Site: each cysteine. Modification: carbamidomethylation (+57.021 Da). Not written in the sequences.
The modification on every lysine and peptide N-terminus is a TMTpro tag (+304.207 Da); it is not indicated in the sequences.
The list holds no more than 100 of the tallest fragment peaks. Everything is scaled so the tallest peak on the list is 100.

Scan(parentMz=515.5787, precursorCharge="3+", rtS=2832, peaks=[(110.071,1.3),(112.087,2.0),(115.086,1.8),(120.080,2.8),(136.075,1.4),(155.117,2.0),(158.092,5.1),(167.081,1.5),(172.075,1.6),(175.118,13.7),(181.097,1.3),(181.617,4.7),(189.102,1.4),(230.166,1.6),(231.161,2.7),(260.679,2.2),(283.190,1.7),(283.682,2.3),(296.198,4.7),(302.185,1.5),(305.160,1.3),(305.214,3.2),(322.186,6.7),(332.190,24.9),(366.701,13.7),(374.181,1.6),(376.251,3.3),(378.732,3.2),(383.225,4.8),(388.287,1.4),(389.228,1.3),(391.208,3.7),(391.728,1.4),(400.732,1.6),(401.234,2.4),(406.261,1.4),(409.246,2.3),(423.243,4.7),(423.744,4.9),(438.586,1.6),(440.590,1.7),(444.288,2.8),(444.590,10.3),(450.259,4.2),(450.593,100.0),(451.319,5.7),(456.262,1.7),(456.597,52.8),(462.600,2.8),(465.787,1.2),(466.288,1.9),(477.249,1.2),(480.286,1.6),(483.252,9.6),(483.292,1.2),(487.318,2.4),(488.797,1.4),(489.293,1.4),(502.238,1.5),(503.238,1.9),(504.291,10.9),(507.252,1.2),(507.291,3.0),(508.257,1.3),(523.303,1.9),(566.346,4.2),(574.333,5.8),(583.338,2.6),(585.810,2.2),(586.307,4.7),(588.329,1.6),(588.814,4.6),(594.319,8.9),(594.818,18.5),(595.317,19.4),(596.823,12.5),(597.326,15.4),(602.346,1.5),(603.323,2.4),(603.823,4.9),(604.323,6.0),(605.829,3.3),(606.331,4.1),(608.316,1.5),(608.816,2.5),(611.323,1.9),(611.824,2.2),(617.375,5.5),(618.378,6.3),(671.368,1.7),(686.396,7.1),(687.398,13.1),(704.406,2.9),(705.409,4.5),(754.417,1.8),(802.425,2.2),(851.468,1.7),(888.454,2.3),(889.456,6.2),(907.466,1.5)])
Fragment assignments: 175.12 = y1, 322.19 = y2, 231.16 = b1^2, 332.19 = b3^2, 158.09 = y1-17, 305.16 = y2-17, 391.21 = y3-98, 504.29 = y4-98, 617.38 = y5-98, 366.70 = b4-98^2, 423.24 = b5-98^2, 112.09 = R-17 immonium, 120.08 = F immonium, 305.21 = cleaved tag, 423.74 = b5-98^2 iso1
Candidate: RSDS(+79.97)LLS(+79.97)FR, probability 0.85; alternatively RS(+79.97)DSLLS(+79.97)FR, probability 0.10
Localization is not certain.
Formula: C54[13C]7H104N16[15N]2O24P2
Theoretical neutral mass: 1543.7122 Da
Precursor mass error: +1.4 ppm
Bonds covered: 4 of 8
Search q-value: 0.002
Protein: Cdc42 effector protein 1 (CDC42EP1, Q00587)
Position in protein: 189-197

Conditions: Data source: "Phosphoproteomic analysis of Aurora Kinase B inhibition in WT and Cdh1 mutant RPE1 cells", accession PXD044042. Organism(s): Homo sapiens. The protease here was trypsin. Tandem mass spectra were obtained on Orbitrap Eclipse by means of HCD fragmentation.